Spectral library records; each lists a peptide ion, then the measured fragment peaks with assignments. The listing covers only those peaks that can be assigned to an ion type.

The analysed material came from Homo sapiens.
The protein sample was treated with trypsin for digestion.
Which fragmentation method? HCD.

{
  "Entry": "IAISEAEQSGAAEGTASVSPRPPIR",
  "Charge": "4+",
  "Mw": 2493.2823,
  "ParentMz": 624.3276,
  "msms": [[101.072, 142, "immonium Q"], [102.056, 193, "immonium E"], [157.134, 132, "a2"], [173.092, 96, "int(TA)"], [173.129, 96, "int(IS-CO)"], [175.119, 228, "y1"], [185.129, 221, "b2"], [201.088, 107, "int(EA)"], [201.124, 104, "int(IS)"], [216.098, 155, "int(QS)"], [504.802, 135, "y9^2+"], [540.320, 138, "y10^2+"], [590.843, 148, "y11^2+"], [610.349, 89, "y12-H2O^2+"], [619.355, 999, "y12^2+"], [674.870, 100, "y13-H2O^2+"], [675.372, 106, "y13-H2O^2+ M+1"], [683.877, 628, "y13^2+"], [719.396, 532, "y14^2+"], [754.914, 111, "y15^2+"], [783.424, 257, "y16^2+"], [826.942, 296, "y17^2+"], [890.969, 106, "y18^2+"]]
}
Probability correct: 0.99

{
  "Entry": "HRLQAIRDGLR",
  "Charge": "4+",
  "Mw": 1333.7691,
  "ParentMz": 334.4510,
  "msms": [[110.072, 861, "immonium H"], [112.088, 177, "immonium R-NH3"], [147.588, 358, "b2^2+"], [158.093, 247, "y1-NH3"], [175.120, 809, "y1"], [268.160, 306, "b4^2+"], [277.142, 270, "b2-NH3"], [288.204, 159, "y2"], [294.169, 301, "b2"], [303.679, 246, "b5^2+"], [308.681, 136, "y5^2+"], [345.227, 999, "y3"], [360.220, 108, "b6^2+"], [365.224, 290, "y6^2+"], [390.227, 118, "b3-NH3"], [399.913, 256, "y10^3+"], [400.742, 507, "y7^2+"], [407.254, 144, "b3"], [442.243, 148, "y4-H2O"], [456.260, 524, "y8-NH3^2+"], [460.254, 313, "y4"], [464.772, 97, "y8^2+"], [469.291, 105, "int(RLQA)"], [521.316, 173, "y9^2+"], [535.314, 94, "b4"], [599.326, 158, "y5-NH3"], [606.351, 254, "b5"]]
}
Probability correct: 0.99

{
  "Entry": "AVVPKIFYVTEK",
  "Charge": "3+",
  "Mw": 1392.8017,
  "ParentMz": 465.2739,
  "msms": [[120.081, 51, "immonium F"], [129.102, 558, "y1-H2O"], [130.086, 70, "y1-NH3"], [136.076, 79, "immonium Y"], [143.118, 999, "a2"], [147.113, 117, "y1"], [169.133, 82, "int(VP-CO)"], [171.113, 536, "b2"], [197.128, 65, "int(VP)"], [226.155, 493, "int(PK)"], [258.144, 67, "y2-H2O"], [261.159, 31, "int(IF)"], [270.181, 86, "b3"], [276.154, 71, "y2"], [311.139, 30, "int(FY)"], [325.223, 66, "int(VPK)"], [339.239, 189, "int(PKI)"], [377.202, 260, "y3"], [424.222, 45, "int(IFY)"], [438.307, 86, "int(VPKI)"], [476.271, 147, "y4"], [486.307, 64, "int(PKIF)"], [505.781, 30, "y8-NH3^2+"], [514.294, 229, "y8^2+"], [553.814, 33, "y9-H2O^2+"], [554.317, 44, "y9-H2O^2+ M+1"], [562.820, 957, "y9^2+"], [612.355, 299, "y10^2+"], [639.333, 216, "y5"], [649.370, 52, "int(PKIFY)"], [748.436, 80, "int(PKIFYV)"], [786.401, 575, "y6"], [881.474, 48, "y7-H2O"], [899.486, 776, "y7"], [1027.580, 246, "y8"], [1124.638, 100, "y9"]]
}
Probability correct: 0.99